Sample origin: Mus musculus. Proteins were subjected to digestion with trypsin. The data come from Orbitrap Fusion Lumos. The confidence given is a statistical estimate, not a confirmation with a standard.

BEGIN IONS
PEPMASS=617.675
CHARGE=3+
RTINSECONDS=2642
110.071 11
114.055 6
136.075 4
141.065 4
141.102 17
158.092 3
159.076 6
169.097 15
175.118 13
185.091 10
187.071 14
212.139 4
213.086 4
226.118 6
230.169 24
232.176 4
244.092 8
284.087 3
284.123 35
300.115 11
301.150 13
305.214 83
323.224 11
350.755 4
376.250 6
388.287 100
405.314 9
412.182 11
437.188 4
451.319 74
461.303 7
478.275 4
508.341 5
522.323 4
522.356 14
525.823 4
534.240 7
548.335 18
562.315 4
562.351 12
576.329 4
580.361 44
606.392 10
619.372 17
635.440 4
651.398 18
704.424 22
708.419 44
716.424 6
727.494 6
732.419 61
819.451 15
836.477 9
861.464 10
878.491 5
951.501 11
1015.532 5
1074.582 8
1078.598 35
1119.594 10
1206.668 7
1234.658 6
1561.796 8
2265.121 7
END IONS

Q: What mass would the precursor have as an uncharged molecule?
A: First m/z − 1.00728, then × 3: 1850.003 Da.

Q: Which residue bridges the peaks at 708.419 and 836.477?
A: It works out to 128.058, which fits glutamine (Q) (residue mass 128.059).

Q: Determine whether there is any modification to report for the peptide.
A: Yes. Present: acetylation on the N-terminus, a TMTpro tag on K4 and a TMTpro tag on K12.

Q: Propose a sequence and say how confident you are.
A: [Acetyl]-AADK[TMTpro]PADQGAEK[TMTpro] (very strong, 99%)

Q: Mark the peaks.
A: 451.319 is y1, 580.361 is y2, 651.398 is y3, 708.419 is y4, 836.477 is y5, 951.501 is y6, 1119.594 is y8, 114.055 is b1, 185.091 is b2, 300.115 is b3, 732.419 is b4, 1015.532 is b7, 562.351 is y2-H2O, 819.451 is y5-NH3, 704.424 is a4, 284.123 is internal-PAD, 412.182 is internal-PADQ, 619.372 is internal-ADK[TMTpro], 716.424 is internal-ADK[TMTpro]P, 305.214 is tag ion

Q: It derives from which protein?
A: CCR4-NOT transcription complex subunit 10 (Cnot10, Q8BH15), residues 2 to 13.